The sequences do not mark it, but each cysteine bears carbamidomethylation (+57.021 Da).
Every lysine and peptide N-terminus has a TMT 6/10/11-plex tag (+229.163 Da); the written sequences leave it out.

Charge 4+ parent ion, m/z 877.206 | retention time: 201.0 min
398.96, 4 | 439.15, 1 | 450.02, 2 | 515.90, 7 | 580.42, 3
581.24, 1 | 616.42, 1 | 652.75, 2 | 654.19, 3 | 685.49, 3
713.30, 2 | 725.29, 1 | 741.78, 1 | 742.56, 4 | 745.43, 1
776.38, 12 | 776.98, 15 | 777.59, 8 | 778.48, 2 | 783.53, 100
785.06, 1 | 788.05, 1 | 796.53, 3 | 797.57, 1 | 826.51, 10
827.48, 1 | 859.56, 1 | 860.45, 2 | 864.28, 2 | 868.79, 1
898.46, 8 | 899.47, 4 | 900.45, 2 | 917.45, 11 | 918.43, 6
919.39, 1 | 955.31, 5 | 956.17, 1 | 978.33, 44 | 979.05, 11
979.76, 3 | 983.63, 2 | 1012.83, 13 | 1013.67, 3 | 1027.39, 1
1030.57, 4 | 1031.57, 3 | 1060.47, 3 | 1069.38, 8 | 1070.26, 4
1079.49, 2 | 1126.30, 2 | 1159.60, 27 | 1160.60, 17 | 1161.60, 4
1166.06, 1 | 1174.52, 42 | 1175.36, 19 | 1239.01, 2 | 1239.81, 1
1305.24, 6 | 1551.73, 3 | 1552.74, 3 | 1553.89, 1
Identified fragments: 898.46 (y8) | 1551.73 (y14) | 776.38 (y14^2) | 955.31 (y15^2 +K) | 1012.83 (y16^2 +D) | 1069.38 (y17^2 +I) | 713.30 (y17^3) | 1174.52 (y19^2 +PI) | 1239.01 (y20^2 +E) | 826.51 (y20^3) | 917.45 (b7) | 1030.57 (b8 +L) | 1159.60 (b9 +E) | 978.33 (b14^2) | 783.53 (y19^3 or y7-H2O) | 918.43 (b7 isotope) | 1031.57 (b8 isotope) | 1160.60 (b9 isotope) | 1552.74 (y14 isotope)
Best hit: GLTDEDGLEPIIDKPPEDSQPLEMVGPR
Estimated probability: 90%
Mods: only the fixed ones; Matched intensity: 69%; Protein match: Inter-alpha-trypsin inhibitor heavy chain H1 (Itih1, B2RYM3); Location: 607-634; Protein's organism: Rattus norvegicus; Neutral mass: 3504.795 Da; Residues whose order the peaks leave open: G1-G7, P10-I11, P15-Q20, P21-R28

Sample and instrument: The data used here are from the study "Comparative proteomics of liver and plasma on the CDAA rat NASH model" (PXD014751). organism=Rattus norvegicus. Recorded for this sample: strain: Han Wistar (RjHan:WI); time: 12 weeks on diet; diet: CDAA and CSAA animals mixed in one TMT plex. The peptides come from proteins digested with trypsin. The mass spectrometer used was Orbitrap Fusion Lumos, with CID as the fragmentation method. Fragments were measured at unit resolution, so match them within 0.5 m/z.